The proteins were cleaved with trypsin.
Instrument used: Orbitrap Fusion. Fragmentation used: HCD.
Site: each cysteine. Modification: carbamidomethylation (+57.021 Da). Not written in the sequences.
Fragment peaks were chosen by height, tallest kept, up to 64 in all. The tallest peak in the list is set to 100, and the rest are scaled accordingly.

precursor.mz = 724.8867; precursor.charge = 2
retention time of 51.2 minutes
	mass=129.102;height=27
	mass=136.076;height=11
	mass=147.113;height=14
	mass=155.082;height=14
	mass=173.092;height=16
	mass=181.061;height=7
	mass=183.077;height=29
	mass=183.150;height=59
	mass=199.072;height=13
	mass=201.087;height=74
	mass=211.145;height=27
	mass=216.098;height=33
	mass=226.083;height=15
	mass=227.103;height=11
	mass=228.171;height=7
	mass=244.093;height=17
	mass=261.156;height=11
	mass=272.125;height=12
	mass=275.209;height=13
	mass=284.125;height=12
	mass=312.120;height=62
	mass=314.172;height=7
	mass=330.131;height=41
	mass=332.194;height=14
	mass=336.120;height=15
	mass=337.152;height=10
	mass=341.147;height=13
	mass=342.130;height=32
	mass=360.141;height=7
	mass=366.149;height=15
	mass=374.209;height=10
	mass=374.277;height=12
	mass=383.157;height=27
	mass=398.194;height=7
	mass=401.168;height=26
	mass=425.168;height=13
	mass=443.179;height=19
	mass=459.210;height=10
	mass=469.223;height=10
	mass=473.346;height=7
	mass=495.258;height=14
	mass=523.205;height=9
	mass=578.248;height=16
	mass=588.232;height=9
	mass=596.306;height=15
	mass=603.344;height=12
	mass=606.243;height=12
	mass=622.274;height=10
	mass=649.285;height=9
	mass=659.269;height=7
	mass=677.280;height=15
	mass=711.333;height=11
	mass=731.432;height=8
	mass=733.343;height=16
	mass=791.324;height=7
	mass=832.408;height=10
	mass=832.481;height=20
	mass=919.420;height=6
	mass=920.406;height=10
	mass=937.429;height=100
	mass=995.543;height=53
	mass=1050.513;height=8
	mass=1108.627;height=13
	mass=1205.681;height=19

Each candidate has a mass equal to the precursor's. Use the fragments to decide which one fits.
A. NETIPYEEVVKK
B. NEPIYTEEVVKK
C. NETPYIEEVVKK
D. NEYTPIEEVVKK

Result: B, NEPIYTEEVVKK.

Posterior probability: 99%
Assignments: [(129.102, "y1-H2O+"), (136.076, "immonium Y"), (147.113, "y1+"), (216.098, "a2+"), (226.083, "b2-H2O+"), (244.093, "b2+"), (275.209, "y2+"), (341.147, "b3+"), (342.130, "int TEE-H2O"), (360.141, "int TEE"), (374.209, "int PIY"), (374.277, "y3+"), (459.210, "int TEEV"), (473.346, "y4+"), (523.205, "int YTEE"), (603.344, "y10++"), (731.432, "y6+"), (733.343, "int PIYTEE"), (832.481, "y7+"), (995.543, "y8+"), (1108.627, "y9+"), (1205.681, "y10+")]
Another precursor seems to contribute: EAEAIPEDTYANK, 2+, precursor 725.84. Ions: b2+ 201.087, y2+ 261.156, b3+ 330.131, y3+ 332.194, b4+ 401.168, y4+ 495.258, y5+ 596.306, y6+ 711.333, y8+ 937.429, y9+ 1050.513